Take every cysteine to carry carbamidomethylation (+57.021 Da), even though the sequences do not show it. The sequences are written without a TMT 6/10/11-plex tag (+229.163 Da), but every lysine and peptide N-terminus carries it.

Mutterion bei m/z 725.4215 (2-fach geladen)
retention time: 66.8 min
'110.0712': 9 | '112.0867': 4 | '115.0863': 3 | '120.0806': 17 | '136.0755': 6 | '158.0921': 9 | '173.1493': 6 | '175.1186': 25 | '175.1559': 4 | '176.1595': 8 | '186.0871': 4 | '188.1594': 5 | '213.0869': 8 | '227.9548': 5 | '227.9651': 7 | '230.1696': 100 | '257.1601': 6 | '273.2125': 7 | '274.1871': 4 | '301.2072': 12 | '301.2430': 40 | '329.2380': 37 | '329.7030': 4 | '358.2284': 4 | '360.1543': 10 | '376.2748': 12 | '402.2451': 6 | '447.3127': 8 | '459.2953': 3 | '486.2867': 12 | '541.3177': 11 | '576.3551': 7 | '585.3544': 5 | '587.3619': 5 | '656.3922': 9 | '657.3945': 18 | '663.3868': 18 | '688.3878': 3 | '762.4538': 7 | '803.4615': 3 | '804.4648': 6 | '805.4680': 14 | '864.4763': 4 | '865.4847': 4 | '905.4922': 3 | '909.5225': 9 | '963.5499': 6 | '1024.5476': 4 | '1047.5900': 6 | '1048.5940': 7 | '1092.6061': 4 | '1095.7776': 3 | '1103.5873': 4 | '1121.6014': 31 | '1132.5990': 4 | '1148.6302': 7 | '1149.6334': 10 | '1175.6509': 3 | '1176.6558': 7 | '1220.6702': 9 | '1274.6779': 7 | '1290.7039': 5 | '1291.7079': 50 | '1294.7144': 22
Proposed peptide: VPDFVSEAK - 99%
PTMs: only the fixed ones; Formula: C61[13C]8H110N12[15N]2O19; Monoisotopic mass: 1448.8281 Da; Bond coverage: 8 of 8; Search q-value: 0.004; Precursor neutral mass: 1448.828 Da
Assigned peaks: 376.2748 is y1+ +K | 447.3127 is y2+ +A | 576.3551 is y3+ +E | 663.3868 is y4+ +S | 762.4538 is y5+ +V | 909.5225 is y6+ +F | 1024.5476 is y7+ +D | 1121.6014 is y8+ +P | 329.2380 is b1+ +V | 541.3177 is b3+ +PD | 688.3878 is b4+ +F | 1103.5873 is y8-H2O+ | 301.2430 is a1+ | 360.1543 is internal PDF | 120.0806 is imm. F | 230.1696 is cleaved tag

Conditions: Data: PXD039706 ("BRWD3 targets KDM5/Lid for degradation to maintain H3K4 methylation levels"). Sample organism: Drosophila melanogaster. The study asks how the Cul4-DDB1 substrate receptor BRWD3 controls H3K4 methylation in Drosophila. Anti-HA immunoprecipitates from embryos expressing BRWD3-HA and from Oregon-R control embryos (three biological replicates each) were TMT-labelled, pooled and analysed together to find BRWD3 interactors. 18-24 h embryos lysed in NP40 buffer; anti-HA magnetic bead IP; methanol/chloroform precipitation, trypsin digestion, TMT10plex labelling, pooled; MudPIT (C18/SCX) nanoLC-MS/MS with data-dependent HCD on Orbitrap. The sample: material: embryos; time: 18-24 h after egg laying; extract: anti-HA immunoprecipitation; mixed conditions: BRWD3-HA IP and Oregon-R control IP, 3 replicates each. The enzyme used for digestion was trypsin. The fragmentation method was HCD, and the measurements were made on Orbitrap Fusion.